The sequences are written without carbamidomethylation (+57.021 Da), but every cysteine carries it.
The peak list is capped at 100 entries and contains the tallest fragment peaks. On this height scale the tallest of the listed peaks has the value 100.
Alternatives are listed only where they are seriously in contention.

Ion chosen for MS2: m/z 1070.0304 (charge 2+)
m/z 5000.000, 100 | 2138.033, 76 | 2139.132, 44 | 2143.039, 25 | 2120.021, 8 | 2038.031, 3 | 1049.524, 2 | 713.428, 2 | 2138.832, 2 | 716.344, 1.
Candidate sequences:
1. ESDLKQM(+15.99)LEETGGPVNFTK - toss-up, 60%
Measured neutral mass: 2138.046 Da
Fragment annotation:
- 1049.524: y10

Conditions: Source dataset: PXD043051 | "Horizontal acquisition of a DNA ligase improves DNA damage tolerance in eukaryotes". Sample source (organism): Adineta vaga. Digestion was done with trypsin. Spectrometer: timsTOF Pro.